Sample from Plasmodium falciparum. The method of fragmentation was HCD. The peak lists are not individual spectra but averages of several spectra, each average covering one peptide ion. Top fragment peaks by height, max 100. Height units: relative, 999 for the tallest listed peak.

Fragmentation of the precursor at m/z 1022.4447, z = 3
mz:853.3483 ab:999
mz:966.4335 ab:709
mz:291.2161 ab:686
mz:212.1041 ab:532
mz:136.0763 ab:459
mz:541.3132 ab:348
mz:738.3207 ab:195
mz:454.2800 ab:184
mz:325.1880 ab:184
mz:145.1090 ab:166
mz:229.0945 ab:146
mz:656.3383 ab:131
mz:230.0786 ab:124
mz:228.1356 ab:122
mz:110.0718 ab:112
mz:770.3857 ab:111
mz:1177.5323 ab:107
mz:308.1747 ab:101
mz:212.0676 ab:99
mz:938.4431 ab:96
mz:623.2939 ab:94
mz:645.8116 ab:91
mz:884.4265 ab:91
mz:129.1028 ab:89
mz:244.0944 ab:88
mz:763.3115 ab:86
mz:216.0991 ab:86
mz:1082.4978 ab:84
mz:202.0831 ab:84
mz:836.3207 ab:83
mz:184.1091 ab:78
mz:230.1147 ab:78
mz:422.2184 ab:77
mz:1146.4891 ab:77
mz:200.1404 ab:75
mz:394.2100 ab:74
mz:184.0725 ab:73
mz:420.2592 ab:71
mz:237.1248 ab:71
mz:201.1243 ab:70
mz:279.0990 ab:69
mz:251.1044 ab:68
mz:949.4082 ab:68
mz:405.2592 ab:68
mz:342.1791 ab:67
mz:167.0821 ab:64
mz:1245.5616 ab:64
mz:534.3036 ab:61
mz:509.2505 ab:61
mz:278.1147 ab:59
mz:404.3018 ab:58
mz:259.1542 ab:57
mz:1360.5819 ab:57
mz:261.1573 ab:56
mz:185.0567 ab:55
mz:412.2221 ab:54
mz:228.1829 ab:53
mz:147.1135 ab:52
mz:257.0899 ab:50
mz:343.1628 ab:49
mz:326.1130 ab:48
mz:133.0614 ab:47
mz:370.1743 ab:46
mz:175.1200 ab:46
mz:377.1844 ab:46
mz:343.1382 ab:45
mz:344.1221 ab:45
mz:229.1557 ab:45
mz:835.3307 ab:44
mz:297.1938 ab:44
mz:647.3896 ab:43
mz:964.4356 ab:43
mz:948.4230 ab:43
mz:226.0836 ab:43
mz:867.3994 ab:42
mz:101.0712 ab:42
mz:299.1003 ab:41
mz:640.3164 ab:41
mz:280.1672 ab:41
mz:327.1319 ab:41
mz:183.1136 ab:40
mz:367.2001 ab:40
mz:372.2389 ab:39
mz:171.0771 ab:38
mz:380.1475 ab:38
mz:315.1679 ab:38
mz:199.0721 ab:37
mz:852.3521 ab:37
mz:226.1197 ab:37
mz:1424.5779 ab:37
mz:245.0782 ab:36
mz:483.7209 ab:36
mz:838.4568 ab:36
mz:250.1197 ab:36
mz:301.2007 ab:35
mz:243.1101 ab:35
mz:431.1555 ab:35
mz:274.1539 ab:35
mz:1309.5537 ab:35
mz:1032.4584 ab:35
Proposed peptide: [+144.1021]-YNSNDDLPNLSTYDYDM[+15.9949]NNDSYK[+144.1021]
Assignment confidence: 99%
Matched intensity: 71%; Stretches of unproven order: P8-N9, L10-Y13, D16-M17
Fragment ions: y1 = 291.2161; y2 = 454.2800; y3 = 541.3132; y4 = 656.3383; y5 = 770.3857; y6 = 884.4265; y8 = 1146.4891; y9 = 1309.5537; y10 = 1424.5779; b1 = 308.1747; b2 = 422.2184; b3 = 509.2505; b4 = 623.2939; b5 = 738.3207; b6 = 853.3483; b7 = 966.4335; b9 = 1177.5323; y5-NH3 2+ = 377.1844; y6-NH3 = 867.3994; y8-CH4SO = 1082.4978; y9-CH4SO = 1245.5616; y10-CH4SO = 1360.5819; b6-H2O = 835.3307; b6-NH3 = 836.3207; b7-H2O = 948.4230; b7-NH3 = 949.4082; a7 = 938.4431; LS-H2O internal = 183.1136; NS-H2O internal = 184.0725; PN-CO internal = 184.1091; NL-CO internal = 200.1404; LS internal = 201.1243; NS internal = 202.0831; PN internal = 212.1041; NL internal = 228.1356; NN internal = 229.0945; ND internal = 230.0786; SY internal = 251.1044; YD internal = 279.0990; NLS internal = 315.1679; LPN internal = 325.1880; NND internal = 344.1221; TYD internal = 380.1475; PNLS internal = 412.2221; NSND internal = 431.1555; imm Y = 136.0763; intact tag = 145.1090